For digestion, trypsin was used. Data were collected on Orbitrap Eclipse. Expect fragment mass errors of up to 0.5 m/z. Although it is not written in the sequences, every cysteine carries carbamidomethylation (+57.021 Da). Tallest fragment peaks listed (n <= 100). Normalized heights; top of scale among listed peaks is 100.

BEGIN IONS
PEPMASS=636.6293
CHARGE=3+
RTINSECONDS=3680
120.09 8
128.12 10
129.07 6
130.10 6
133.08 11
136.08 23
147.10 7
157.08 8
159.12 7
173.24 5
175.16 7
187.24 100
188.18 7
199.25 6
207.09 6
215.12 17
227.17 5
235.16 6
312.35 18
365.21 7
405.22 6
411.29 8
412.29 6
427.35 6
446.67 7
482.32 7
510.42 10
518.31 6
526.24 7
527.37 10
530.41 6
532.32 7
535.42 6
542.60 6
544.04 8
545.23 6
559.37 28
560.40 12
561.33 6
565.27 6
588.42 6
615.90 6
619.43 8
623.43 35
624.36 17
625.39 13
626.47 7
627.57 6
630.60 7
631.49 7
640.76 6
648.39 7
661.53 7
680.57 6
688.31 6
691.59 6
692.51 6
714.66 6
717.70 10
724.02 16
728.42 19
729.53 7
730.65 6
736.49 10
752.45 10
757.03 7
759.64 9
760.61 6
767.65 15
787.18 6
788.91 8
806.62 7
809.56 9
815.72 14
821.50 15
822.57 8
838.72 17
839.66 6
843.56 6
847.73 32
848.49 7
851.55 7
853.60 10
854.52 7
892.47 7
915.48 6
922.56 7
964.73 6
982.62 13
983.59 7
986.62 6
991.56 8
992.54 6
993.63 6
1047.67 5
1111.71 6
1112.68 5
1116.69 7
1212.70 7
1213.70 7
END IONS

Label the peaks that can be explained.
147.10: y1
187.24: a2
215.12: b2
510.42: y4
625.39: y5
626.47: y5 13C
680.57: y11++
724.02: y12++
759.64: b13-H2O++
767.65: y13++
847.73: y14++
853.60: y7
854.52: y7 13C
982.62: y8
983.59: y8 13C
1111.71: y9
1112.68: y9 13C
1212.70: y10
1213.70: y10 13C

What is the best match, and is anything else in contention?
TLCSSM[Oxidation]TEEDIDHLIK
ID confidence: confident, 99%